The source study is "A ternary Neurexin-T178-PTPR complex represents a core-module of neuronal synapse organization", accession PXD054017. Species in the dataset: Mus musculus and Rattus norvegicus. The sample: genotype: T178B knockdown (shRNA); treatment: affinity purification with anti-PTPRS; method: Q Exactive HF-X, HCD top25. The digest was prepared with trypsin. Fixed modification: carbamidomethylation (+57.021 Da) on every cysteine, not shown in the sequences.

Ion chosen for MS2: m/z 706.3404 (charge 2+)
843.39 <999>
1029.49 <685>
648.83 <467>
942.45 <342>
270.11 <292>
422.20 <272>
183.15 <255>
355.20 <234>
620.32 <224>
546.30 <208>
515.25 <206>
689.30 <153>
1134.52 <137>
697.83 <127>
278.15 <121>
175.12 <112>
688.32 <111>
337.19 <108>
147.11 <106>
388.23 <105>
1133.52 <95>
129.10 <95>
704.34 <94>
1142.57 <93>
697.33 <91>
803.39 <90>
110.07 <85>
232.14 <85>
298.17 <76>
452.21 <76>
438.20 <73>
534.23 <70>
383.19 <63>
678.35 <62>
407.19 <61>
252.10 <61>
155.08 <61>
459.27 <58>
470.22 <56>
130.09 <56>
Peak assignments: {"y1": 175.12, "y2": 232.14, "y4": 388.23, "y5": 459.27, "y6": 546.30, "y8": 843.39, "y8^2+": 422.20, "y9": 942.45, "y10": 1029.49, "y10^2+": 515.25, "y11": 1142.57, "y12^2+": 620.32, "y13^2+": 648.83, "b3": 270.11, "b4": 383.19, "b5": 470.22, "y7-H2O": 688.32, "y7-NH3": 689.30, "b3-H2O": 252.10, "b5-H2O": 452.21, "a4": 355.20, "precursor-H2O^2+": 697.33, "precursor-NH3^2+": 697.83, "int(GP)": 155.08, "int(PIS)": 298.17, "immonium H": 110.07}
Candidate peptides:
1) DGPISVHCSAGVGR (very strong, 99%)
Chemical formula: C57H94N20O20S
Intensity explained: 79%
Bonds covered: 11 of 13
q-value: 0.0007
Measured neutral mass: 1410.666 Da
Residues whose order the peaks leave open: H7-C8, G11-V12